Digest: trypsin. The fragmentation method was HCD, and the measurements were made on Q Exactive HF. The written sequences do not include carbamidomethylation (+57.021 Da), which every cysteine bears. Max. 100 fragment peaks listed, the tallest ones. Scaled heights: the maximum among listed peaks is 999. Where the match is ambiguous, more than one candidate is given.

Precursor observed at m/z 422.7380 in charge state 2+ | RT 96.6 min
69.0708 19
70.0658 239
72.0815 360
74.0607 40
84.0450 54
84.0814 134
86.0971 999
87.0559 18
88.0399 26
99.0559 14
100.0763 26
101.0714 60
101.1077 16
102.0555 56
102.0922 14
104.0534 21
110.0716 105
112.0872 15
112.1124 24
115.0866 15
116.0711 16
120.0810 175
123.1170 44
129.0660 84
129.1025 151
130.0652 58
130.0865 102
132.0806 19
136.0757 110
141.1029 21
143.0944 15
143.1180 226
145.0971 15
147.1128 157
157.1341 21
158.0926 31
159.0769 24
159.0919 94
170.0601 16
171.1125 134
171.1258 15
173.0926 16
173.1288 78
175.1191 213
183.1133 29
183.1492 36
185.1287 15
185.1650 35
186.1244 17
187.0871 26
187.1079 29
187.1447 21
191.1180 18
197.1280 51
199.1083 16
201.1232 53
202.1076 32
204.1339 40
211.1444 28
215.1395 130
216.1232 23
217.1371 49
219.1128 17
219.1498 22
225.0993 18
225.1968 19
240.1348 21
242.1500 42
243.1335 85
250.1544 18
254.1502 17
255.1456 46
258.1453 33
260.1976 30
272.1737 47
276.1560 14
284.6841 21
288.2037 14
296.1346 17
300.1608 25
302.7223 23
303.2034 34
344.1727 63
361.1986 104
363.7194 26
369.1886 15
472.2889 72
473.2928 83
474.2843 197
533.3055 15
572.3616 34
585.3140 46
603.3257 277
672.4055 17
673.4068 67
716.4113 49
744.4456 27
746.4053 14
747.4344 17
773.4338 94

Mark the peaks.
86.0971 immonium L/I, 603.3257 y4, 175.1191 y1, 474.2843 y3, 361.1986 y2, 159.0919 immonium W, 773.4338 y6, 129.0660 b2, 344.1727 y2-NH3, 101.0714 a2, 102.0555 immonium E, 84.0450 immonium E-H2O, 716.4113 y5, 585.3140 y4-H2O, 242.1500 b3, 158.0926 y1-NH3, 112.0872 immonium R-NH3

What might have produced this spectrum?
AGLEIWR
Confidence in the match: 0.99

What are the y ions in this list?
y1, y2, y3, y4, y5 and y6.

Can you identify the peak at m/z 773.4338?
Peak at m/z 773.4338, assigned y6: the last 6 residues (GLEIWR), charge 1+.

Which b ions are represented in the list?
b2 and b3.